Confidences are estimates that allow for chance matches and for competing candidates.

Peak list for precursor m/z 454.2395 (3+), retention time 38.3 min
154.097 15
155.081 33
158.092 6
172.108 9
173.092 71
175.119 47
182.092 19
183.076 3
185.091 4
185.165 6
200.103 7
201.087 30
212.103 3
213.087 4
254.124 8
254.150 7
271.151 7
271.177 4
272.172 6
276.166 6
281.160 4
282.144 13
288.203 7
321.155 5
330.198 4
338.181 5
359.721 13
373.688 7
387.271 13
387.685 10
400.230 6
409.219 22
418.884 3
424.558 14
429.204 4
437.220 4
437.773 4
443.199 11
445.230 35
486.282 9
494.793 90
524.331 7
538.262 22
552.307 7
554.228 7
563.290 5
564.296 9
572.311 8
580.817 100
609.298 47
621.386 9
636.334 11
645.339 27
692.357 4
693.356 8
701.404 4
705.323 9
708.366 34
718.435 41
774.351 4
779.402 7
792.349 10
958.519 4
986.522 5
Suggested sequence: AEGDNRPPHVLR [99%]
PTMs: none | Calculated monoisotopic mass: 1359.7007 Da | Backbone bonds with an ion: 11 of 11 | Species: Ruegeria pomeroyi | Precursor neutral mass: 1359.697 Da
Fragment annotation: {"158.09": "y1-NH3", "173.09": "a2", "175.12": "y1", "183.08": "b2-H2O", "201.09": "b2", "271.15": "internal-NR", "271.18": "y2-NH3", "288.20": "y2", "359.72": "y6^2+", "387.27": "y3", "437.77": "y7^2+", "443.20": "internal-GDNR", "486.28": "y8-NH3^2+", "494.79": "y8^2+", "524.33": "y4", "552.31": "y9^2+", "580.82": "y10^2+", "621.39": "y5", "636.33": "y11-H2O^2+", "645.34": "y11^2+", "701.40": "y6-NH3", "718.44": "y6"}

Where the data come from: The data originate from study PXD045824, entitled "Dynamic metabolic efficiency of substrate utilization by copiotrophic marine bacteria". Species listed for the study: Alteromonas macleodii and Ruegeria pomeroyi DSS-3. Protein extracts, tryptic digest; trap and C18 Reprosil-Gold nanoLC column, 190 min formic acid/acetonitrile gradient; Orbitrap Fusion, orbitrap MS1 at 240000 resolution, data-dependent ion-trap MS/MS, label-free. Sample conditions: strain: DSS-3; material: cells; medium: acetate. Protease for the digest: trypsin. Instrument used: Orbitrap Fusion.